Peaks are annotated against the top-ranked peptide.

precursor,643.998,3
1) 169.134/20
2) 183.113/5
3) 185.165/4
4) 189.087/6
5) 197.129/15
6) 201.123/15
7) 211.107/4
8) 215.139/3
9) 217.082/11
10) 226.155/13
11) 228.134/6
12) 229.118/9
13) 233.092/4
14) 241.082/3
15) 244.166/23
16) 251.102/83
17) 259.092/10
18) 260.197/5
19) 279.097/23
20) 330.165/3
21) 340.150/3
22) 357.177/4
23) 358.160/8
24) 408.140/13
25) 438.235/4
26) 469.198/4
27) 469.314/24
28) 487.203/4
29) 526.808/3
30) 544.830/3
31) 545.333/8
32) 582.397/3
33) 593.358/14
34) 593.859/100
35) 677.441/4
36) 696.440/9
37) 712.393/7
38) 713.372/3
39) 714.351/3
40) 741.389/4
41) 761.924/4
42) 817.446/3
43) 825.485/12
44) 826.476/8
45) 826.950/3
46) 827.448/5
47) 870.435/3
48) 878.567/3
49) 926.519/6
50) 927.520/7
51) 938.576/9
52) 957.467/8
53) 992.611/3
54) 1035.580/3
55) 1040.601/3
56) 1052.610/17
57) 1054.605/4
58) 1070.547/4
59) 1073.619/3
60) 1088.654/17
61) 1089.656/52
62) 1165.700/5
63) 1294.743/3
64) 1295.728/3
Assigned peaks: 244.166 -> y2 +PK; 469.314 -> y4 +PK; 582.397 -> y5 +I; 696.440 -> y6 +N; 825.485 -> y7 +E; 938.576 -> y8 +L; 1052.610 -> y9 +N; 526.808 -> y9 2+; 1165.700 -> y10 +I; 1294.743 -> y11 +E; 712.393 -> y12 2+ +E; 761.924 -> y13 2+ +V; 279.097 -> b2 +DY; 408.140 -> b3 +E; 226.155 -> y2-H2O; 1035.580 -> y9-NH3; 817.446 -> y14-H2O 2+; 251.102 -> a2; 340.150 -> int EVE-H2O; 357.177 -> int EIN; 358.160 -> int EVE; 487.203 -> int EVEE
Candidate sequences:
  DYEVEEINLENIPKPK | 0.99
Mods: none | Molecular formula: C86H136N20O30 | Matched intensity: 41% | Protein's organism: Aquifex aeolicus | Measured neutral mass: 1928.972 Da

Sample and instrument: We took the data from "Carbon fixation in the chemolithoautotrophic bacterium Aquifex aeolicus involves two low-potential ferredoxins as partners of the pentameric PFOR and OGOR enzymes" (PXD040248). In terms of species, the sample is from Aquifex aeolicus. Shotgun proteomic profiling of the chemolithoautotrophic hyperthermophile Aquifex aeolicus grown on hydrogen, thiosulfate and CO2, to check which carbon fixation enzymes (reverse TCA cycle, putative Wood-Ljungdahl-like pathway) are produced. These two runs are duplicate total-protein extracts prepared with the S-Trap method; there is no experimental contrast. Recorded for this sample: strain: VF5; material: cells; medium: SME mineral medium with thiosulfate under H2/CO2; time: late exponential phase; extract: total protein extract (5% SDS), S-Trap digestion. Digested with trypsin. Mass spectrometer Q Exactive, fragmentation HCD.